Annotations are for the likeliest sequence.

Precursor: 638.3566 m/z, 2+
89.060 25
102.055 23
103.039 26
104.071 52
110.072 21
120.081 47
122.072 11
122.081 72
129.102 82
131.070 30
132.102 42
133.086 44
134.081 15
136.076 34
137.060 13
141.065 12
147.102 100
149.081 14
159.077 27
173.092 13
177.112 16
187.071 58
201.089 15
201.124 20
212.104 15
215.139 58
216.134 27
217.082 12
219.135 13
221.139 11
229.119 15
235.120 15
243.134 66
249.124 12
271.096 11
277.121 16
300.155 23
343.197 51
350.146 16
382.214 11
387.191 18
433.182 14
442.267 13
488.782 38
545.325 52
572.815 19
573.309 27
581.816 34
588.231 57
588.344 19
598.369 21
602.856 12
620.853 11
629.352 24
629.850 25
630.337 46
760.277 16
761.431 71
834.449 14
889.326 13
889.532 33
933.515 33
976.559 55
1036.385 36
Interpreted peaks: y1 +L 132.102 | y3 +PN 343.197 | y4 +V 442.267 | y5 +R 598.369 | y6 +Y 761.431 | y7 +K 889.532 | y8 +S 976.559 | y8++ 488.782 | y9++ +L 545.325 | b2 +GE 187.071 | b3 +L 300.155 | b4 +S 387.191 | b7 +KYR 834.449 | b8 +V 933.515 | b10++ +PN 572.815 | y2-NH3 229.119 | a2 159.077 | precursor-H2O++ 629.352 | precursor-NH3++ 629.850 | imm E 102.055 | imm Y 136.076
Proposed sequence: GELSKYRVPNL
Chance of being right: 0.99
Modified residues: none | Calculated monoisotopic mass: 1274.6983 Da | Intensity explained: 36% | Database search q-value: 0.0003 | Measured neutral mass: 1274.699 Da

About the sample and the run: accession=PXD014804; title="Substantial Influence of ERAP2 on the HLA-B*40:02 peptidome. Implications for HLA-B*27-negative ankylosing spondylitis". Species sampled: Homo sapiens. The sample: strain: HMy2.C1R transfected with HLA-B*40:02; material: B lymphoblastoid cells; extract: HLA class I-bound peptides (W6/32 immunoaffinity, acid elution). Data were acquired on peptides that had not been treated with a protease. Mass spectrometer: Q Exactive. Fragmentation method: HCD.